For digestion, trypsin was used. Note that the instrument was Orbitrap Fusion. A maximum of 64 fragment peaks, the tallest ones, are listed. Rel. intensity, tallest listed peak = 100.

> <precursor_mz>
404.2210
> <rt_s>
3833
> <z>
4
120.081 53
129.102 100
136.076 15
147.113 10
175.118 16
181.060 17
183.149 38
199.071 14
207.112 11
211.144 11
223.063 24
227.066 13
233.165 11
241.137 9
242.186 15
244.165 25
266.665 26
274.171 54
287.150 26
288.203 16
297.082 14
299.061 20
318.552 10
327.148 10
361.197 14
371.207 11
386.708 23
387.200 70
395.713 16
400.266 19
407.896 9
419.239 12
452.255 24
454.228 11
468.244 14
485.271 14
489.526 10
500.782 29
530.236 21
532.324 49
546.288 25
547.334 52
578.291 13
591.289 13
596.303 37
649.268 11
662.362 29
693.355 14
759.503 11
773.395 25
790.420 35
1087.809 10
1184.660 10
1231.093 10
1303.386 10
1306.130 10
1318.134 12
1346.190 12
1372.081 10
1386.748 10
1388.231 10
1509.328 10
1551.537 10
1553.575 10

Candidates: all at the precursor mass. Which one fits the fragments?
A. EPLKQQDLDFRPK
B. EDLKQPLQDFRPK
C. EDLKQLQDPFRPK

The answer is B, EDLKQPLQDFRPK. How many b and y ions match? 6 for A, 10 for B and 6 for C.

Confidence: high
Peak assignments:
129.10 y1-H2O
387.20 y6-NH3^2+
274.17 y4^2+
120.08 imm F
547.33 y4
183.15 PL-CO internal
596.30 b5-H2O
790.42 y6
500.78 y8^2+
662.36 y5
244.17 y2
773.40 y6-NH3
452.26 y7^2+
386.71 y6-H2O^2+
400.27 y3
395.71 y6^2+
242.19 LK internal
468.24 b4-H2O
693.36 b6-H2O
485.27 DLKQ internal
227.07 b2-H2O
211.14 PL internal
454.23 PLQD internal
147.11 y1